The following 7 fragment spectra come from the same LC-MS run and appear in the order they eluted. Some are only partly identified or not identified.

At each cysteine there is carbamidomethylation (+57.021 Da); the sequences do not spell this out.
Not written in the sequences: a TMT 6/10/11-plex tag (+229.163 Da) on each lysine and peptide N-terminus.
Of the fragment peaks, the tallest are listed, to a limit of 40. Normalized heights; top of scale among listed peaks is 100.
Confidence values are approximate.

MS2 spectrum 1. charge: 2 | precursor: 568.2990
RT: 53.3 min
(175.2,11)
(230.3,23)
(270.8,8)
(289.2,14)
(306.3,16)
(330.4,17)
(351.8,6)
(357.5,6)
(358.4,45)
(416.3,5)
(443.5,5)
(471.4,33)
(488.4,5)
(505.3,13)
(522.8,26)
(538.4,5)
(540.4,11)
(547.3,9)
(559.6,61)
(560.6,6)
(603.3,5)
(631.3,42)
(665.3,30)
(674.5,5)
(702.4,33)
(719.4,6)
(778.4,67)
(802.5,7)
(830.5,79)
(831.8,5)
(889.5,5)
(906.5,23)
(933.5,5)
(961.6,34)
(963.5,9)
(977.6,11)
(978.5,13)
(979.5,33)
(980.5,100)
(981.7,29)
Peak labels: [(175.2, "y1 +R"), (306.3, "y2 +M"), (505.3, "y4 +AQ"), (665.3, "y5 +C"), (778.4, "y6 +L"), (358.4, "b1 +Q"), (471.4, "b2 +L"), (631.3, "b3 +C"), (702.4, "b4 +A"), (830.5, "b5 +Q"), (961.6, "b6 +M"), (289.2, "y2-NH3"), (416.3, "y3-H2O"), (488.4, "y4-NH3"), (330.4, "a1"), (443.5, "a2"), (603.3, "a3"), (674.5, "a4"), (802.5, "a5"), (933.5, "a6"), (559.6, "precursor-H2O 2+")]
What it could be:
1) QLCAQMR (99%)
Calculated monoisotopic mass: 1134.5841 Da | Bonds covered: 6 of 6 | Source protein: Ankyrin repeat protein (PAPYR_10338, A0ABQ8U654) | Stretches of unproven order: none

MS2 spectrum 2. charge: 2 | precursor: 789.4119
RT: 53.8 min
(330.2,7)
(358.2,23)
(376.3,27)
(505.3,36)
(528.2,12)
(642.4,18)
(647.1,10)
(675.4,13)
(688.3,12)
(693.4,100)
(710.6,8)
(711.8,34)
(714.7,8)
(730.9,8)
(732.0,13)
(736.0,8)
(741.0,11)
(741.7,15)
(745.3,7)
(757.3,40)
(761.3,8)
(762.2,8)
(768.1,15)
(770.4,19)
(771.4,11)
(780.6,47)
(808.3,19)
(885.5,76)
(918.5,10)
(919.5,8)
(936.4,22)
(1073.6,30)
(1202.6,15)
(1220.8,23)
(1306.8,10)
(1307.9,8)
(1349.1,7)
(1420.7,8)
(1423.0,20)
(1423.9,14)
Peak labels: [(376.3, "y1 +K"), (693.4, "y4 +GME"), (808.3, "y5 +D"), (936.4, "y6 +Q"), (1073.6, "y7 +H"), (1220.8, "y8 +F"), (358.2, "b1 +Q"), (642.4, "b3 +FH"), (770.4, "b4 +Q"), (885.5, "b5 +D"), (1202.6, "b8 +GME"), (675.4, "y4-H2O"), (918.5, "y6-H2O"), (330.2, "a1"), (505.3, "y2 or b2"), (780.6, "precursor-H2O 2+"), (771.4, "b4 13C")]
What it could be:
1) QFHQDGMEK (99%)
Calculated monoisotopic mass: 1576.8074 Da | Bonds covered: 6 of 8 | Source protein: 6-deoxyerythronolide-B synthase EryA1 (PAPYR_2110, A0ABQ8UUU9) | Stretches of unproven order: G6-E8

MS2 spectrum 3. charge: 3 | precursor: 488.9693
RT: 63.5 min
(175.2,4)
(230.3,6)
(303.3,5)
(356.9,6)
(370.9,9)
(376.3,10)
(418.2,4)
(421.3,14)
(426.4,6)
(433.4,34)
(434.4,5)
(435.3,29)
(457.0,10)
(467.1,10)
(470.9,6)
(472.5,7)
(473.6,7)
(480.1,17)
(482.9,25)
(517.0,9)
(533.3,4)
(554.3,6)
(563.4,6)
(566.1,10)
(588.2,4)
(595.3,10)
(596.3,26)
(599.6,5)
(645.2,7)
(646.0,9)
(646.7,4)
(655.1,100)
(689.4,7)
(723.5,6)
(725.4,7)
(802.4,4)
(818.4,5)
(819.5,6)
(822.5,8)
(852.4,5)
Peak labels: [(376.3, "y1 +K"), (433.4, "y2 +G"), (596.3, "y3 +Y"), (725.4, "y4 +E"), (370.9, "b4 2+"), (435.3, "b5 2+ +E"), (517.0, "b6 2+ +Y"), (434.4, "y2 13C")]
What it could be:
1) RIIQEYGK (99%)
Calculated monoisotopic mass: 1463.8866 Da | Bonds covered: 4 of 7 | Stretches of unproven order: R1-Q4

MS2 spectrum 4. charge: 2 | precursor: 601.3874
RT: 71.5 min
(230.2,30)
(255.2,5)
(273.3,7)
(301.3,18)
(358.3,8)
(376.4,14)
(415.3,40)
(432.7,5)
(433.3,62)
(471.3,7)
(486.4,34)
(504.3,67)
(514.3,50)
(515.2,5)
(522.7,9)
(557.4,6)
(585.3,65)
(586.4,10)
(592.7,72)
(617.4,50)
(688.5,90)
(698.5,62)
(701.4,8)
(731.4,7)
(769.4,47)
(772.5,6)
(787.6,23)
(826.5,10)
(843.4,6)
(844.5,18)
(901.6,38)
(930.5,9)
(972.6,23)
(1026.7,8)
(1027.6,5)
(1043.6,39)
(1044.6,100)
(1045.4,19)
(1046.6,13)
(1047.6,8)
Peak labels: [(376.4, "y1 +K"), (433.3, "y2 +G"), (504.3, "y3 +A"), (617.4, "y4 +L"), (688.5, "y5 +A"), (787.6, "y6 +V"), (901.6, "y7 +N"), (301.3, "b1 +A"), (415.3, "b2 +N"), (514.3, "b3 +V"), (585.3, "b4 +A"), (698.5, "b5 +L"), (769.4, "b6 +A"), (826.5, "b7 +G"), (358.3, "y1-H2O"), (273.3, "a1"), (486.4, "a3"), (557.4, "a4"), (592.7, "precursor-H2O 2+"), (515.2, "b3 13C"), (586.4, "b4 13C")]
What it could be:
1) ANVALAGK (99%)
Calculated monoisotopic mass: 1200.7596 Da | Bonds covered: 7 of 7 | Source protein: Bifunctional protein FolD 2 (PAPYR_3253, A0ABQ8USU7) | Stretches of unproven order: none

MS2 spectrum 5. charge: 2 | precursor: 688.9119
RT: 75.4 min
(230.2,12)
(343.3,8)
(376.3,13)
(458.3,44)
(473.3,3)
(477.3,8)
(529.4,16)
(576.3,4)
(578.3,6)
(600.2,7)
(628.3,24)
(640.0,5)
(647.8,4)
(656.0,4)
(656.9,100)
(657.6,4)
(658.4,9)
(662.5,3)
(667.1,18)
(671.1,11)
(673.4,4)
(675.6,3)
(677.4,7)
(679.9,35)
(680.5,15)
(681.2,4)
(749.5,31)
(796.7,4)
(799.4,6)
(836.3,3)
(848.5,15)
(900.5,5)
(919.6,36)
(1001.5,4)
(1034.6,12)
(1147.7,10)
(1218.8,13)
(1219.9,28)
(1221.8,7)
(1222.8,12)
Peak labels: [(376.3, "y1 +K"), (477.3, "y2 +T"), (578.3, "y3 +T"), (749.5, "y5 +GN"), (848.5, "y6 +V"), (919.6, "y7 +A"), (1034.6, "y8 +D"), (343.3, "b1 +L"), (458.3, "b2 +D"), (529.4, "b3 +A"), (628.3, "b4 +V"), (799.4, "b6 +GN"), (900.5, "b7 +T"), (1001.5, "b8 +T"), (679.9, "precursor-H2O 2+")]
What it could be:
1) LDAVGNTTK (99%)
Calculated monoisotopic mass: 1375.8077 Da | Bonds covered: 7 of 8 | Source protein: H(+)-exporting diphosphatase (PAPYR_2954, A0ABQ8UNG3) | Stretches of unproven order: G5-N6

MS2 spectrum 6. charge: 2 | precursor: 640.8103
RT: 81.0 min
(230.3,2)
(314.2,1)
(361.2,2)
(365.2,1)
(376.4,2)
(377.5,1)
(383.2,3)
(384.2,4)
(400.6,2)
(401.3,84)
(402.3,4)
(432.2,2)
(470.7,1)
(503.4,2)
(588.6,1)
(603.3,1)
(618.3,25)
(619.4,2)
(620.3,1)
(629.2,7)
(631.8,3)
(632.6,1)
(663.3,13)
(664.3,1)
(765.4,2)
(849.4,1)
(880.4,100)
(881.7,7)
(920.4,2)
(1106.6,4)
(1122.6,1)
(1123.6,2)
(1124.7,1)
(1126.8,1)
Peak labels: [(401.3, "y3 +PER"), (663.3, "y5 +FD"), (920.4, "y8 +AAD"), (618.3, "b4"), (765.4, "b5 +F"), (880.4, "b6 +D"), (1106.6, "b8 +PE"), (383.2, "y3-H2O"), (384.2, "y3-NH3"), (631.8, "precursor-H2O 2+"), (402.3, "y3 13C"), (619.4, "b4 13C"), (664.3, "y5 13C")]
What it could be:
1) MAADFDPER (99%)
Calculated monoisotopic mass: 1279.6070 Da | Bonds covered: 5 of 8 | Source protein: Uncharacterized protein (PAPYR_310, A0ABQ8UVD8) | Stretches of unproven order: A2-D4, P7-E8

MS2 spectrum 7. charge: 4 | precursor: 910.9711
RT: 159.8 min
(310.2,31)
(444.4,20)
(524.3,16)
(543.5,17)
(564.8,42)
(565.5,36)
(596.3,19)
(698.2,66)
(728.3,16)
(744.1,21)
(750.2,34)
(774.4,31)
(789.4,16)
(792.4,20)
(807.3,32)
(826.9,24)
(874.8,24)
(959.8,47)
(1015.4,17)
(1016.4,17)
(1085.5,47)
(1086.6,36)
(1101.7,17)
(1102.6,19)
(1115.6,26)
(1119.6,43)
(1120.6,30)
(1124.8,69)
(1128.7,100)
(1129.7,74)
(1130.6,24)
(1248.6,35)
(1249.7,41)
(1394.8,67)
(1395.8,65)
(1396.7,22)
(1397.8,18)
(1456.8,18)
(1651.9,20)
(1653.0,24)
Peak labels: [(310.2, "y2 +YQ"), (1394.8, "y13"), (774.4, "b6"), (444.4, "b7 2+ +I"), (1015.4, "b8 +Q"), (1128.7, "b9 +L"), (1651.9, "b14"), (1016.4, "b18 2+"), (1115.6, "b21-H2O 2+ or b21-NH3 2+"), (1129.7, "b9 13C"), (1395.8, "y13 13C"), (1653.0, "b14 13C")]
What it could be:
1) GSLATDIQLPETPVPSVPGSAPPPPPQDDAGLYQ (60%)

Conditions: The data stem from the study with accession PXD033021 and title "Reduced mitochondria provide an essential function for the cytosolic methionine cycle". Organism: Paratrimastix pyriformis. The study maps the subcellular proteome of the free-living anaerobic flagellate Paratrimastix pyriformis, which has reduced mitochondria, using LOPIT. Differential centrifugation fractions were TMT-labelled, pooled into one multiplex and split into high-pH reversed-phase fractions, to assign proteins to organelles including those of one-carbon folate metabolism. Sample details: material: cells; tmt channels: differential centrifugation subcellular fractions (LOPIT). Protein cleavage by trypsin. The instrument in this experiment was Orbitrap Fusion; ions were fragmented by CID. MS2 resolution: low (0.5 m/z tolerance).